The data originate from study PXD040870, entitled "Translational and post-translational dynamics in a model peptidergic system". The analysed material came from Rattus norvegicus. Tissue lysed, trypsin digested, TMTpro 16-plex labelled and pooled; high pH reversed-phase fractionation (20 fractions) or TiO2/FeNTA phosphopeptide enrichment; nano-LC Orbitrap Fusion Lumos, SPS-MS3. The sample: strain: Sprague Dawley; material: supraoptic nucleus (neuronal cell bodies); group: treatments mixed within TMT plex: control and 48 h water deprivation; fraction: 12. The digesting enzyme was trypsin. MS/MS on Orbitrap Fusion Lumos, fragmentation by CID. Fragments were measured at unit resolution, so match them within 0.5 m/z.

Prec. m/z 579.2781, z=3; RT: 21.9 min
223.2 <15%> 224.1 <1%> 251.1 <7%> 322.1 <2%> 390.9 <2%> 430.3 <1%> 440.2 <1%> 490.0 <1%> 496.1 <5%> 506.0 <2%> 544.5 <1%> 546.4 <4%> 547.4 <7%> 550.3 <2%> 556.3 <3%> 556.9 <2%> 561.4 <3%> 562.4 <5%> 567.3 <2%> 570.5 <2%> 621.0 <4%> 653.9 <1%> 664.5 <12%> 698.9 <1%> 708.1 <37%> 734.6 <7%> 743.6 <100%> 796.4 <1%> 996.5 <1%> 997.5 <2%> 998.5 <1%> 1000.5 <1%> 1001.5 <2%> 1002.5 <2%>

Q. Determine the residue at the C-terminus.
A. That is arginine (R).

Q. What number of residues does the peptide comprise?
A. Length: 16 residues.

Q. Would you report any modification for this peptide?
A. The answer is no.

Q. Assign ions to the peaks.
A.
223.2: a2
251.1: b2
322.1: b3
547.4: y10-H2O²⁺
556.3: y10²⁺
621.0: y11²⁺
664.5: y12²⁺
708.1: y13²⁺
734.6: y14-H2O²⁺
743.6: y14²⁺

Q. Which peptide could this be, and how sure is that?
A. SYASSETMVRGHGPTR (almost certain)

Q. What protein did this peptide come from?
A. Glial fibrillary acidic protein (Gfap, P47819), residues 12 to 27.

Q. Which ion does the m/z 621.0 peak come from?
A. The ion y11²⁺ accounts for m/z 621.0: the last 11 residues (ETMVRGHGPTR), charge 2+.

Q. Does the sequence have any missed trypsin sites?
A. missed=1; after R10.